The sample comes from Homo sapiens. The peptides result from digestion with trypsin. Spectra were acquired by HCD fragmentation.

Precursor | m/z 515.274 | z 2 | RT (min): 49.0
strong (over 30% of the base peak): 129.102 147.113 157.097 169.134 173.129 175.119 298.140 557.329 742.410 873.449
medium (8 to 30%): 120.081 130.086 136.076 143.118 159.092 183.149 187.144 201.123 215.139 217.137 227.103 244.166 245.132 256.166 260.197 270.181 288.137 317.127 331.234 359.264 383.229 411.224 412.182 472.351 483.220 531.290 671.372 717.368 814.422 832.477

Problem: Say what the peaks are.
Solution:
m/z 129.10: a_1+
m/z 130.09: y_1-NH3+
m/z 147.11: y_1+
m/z 157.10: b_1+
m/z 227.10: internal PE
m/z 260.20: y_2+
m/z 288.14: b_2+
m/z 298.14: internal PEA
m/z 317.13: internal MAN
m/z 331.23: y_3+
m/z 411.22: internal PEAL
m/z 412.18: internal ANPE
m/z 557.33: y_5+
m/z 671.37: y_6+
m/z 742.41: y_7+
m/z 873.45: y_8+

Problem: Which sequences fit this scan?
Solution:
- [Carbamyl]-LMANPEALK (0.99)

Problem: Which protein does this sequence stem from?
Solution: Guanylate-binding protein 1 (GBP1, P32455), residues 21 to 29.

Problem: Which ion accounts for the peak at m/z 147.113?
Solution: m/z: 147.113 | Ion: y_1+ | Description: the last residue (K), charge 1+

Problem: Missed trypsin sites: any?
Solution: Missed cleavages: none.